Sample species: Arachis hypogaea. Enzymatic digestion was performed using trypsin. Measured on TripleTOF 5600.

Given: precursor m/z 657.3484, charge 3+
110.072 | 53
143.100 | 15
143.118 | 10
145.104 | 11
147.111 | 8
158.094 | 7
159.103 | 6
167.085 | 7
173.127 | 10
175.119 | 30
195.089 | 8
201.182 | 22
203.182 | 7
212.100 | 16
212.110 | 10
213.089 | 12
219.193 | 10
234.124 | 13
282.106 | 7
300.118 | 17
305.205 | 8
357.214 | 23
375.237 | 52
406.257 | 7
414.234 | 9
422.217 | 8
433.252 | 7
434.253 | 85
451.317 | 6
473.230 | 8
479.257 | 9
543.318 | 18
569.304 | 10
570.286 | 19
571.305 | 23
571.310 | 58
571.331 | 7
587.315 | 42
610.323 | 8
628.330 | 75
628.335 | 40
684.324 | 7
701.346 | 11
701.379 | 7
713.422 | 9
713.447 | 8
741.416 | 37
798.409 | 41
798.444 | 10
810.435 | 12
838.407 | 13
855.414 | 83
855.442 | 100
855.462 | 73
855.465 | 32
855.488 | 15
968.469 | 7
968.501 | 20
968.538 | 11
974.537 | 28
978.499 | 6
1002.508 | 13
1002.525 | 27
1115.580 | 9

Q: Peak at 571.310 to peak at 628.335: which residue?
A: Difference 57.025, in line with glycine (G) (residue mass 57.021).

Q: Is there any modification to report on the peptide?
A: Yes - an iTRAQ 8-plex tag on the N-terminus.

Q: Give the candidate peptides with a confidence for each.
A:
1. (itraq8)-EHGINFIGPNPDSIR 99%

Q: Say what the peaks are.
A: 855.44: y8, 434.25: b1, 855.46: b5, 571.31: b2, 110.07: imm. H, 375.24: y3, 587.32: y5, 798.41: y7, 628.34: b3, 741.42: b4, 175.12: y1, 974.54: a6, 1002.53: b6, 968.50: y9, 570.29: y5-NH3, 543.32: a2, 300.12: internal PDS, 212.10: internal PN, 838.41: y8-NH3, 701.35: y6, 569.30: y5-H2O, 1115.58: y10, 713.42: a4, 473.23: y4-NH3, 195.09: internal HG, 610.32: b3-H2O, 282.11: internal PDS-H2O, 158.09: y1-NH3, 684.32: y6-NH3, 406.26: a1

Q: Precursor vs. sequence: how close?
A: Calculated m/z: 657.3514; error: -4.6 ppm.

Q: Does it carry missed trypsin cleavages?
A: There are none.

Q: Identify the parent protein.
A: biotin carboxylase (Ahy_A03g013369, A0A445DVB4), residues 264 to 278 (other genes whose proteins hold it: 6).

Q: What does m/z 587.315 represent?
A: m/z 587.315 is assigned as y5, that is, the last 5 residues (PDSIR), charge 1+.